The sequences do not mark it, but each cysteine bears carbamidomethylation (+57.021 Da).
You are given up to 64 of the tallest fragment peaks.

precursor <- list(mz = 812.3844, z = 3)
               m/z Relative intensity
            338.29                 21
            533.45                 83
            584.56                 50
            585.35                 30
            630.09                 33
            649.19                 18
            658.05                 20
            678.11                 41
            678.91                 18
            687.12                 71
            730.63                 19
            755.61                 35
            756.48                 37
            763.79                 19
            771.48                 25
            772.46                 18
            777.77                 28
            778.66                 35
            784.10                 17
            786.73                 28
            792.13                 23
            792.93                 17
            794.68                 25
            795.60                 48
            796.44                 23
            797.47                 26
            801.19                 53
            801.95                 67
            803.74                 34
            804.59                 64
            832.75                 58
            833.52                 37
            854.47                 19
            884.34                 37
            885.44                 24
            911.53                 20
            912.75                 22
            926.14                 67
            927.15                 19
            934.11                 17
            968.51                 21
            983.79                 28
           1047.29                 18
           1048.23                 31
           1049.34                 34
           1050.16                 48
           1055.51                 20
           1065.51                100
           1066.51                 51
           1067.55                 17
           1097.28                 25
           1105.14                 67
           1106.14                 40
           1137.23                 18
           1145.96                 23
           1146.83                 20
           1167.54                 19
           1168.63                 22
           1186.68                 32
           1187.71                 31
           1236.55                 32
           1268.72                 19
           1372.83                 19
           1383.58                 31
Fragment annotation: y2 (338.29); y10 (1168.63); y10++ (584.56); y13++ (755.61); y14++ (804.59); y15++ (832.75); y16++ (926.14); y17++ (983.79); y18++ (1047.29); y19++ (1105.14); b6 (771.48); b15++ (803.74); b19++ (1049.34)
Candidates, best first:
1) LLDQDWGPDRAPGPSVYN[Deamidated]DYR (prob. 55%)
2) LLDQDWGPDR[Deamidated]APGPSVYNDYR (prob. 10%)
Localization is not certain.

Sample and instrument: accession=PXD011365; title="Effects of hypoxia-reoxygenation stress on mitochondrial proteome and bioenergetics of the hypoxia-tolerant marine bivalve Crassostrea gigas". Species: Magallana gigas. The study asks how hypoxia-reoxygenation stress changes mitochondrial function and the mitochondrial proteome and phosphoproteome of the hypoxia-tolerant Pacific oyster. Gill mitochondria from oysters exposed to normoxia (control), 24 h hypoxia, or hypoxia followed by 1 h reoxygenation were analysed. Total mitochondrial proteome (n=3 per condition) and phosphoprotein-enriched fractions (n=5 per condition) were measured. Sample details: material: gill mitochondria; extract: phosphoprotein-enriched mitochondrial proteins. The peptides come from proteins digested with trypsin. Fragment tolerance: 0.5 m/z.